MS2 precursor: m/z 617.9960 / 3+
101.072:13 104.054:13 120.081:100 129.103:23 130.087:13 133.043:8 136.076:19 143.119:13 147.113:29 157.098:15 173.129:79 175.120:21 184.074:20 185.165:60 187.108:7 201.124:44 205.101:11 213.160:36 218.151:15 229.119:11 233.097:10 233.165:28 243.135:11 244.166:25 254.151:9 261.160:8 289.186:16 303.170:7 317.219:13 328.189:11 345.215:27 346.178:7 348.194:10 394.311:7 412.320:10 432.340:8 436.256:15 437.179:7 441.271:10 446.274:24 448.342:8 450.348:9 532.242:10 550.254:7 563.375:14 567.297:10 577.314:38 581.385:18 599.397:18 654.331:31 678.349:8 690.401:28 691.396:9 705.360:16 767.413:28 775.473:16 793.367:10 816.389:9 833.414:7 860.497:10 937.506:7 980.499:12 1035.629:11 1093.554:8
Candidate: IVLDVGC(cam)GTGILSMFAAK
Conf.: firm
Modified residues: carbamidomethylation on C7; Calculated mass: 1850.9634 Da; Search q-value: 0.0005; Source protein: Protein arginine N-methyltransferase 1 (prm-1, Q7SD47); Location: 64-81
Matched peaks: 147.113 is y1 | 218.151 is y2 | 289.186 is y3 | 436.256 is y4 | 567.297 is y5 | 654.331 is y6 | 767.413 is y7 | 213.160 is b2 | 441.271 is b4 | 129.103 is y1-H2O | 130.087 is y1-NH3 | 201.124 is y2-NH3 | 185.165 is a2 | 328.189 is int(VLD) | 104.054 is M immonium | 120.081 is F immonium | 133.043 is C(cam) immonium

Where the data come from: Organism: Neurospora crassa. Recorded for this sample: strain: FGSC 2489; genotype: wild type; medium: Vogel's salts, pre-grown on 2% sucrose; treatment: D-xylose; dose: 2 mM; time: 2 minute. Cleavage enzyme: trypsin. Analysis was carried out on Q Exactive.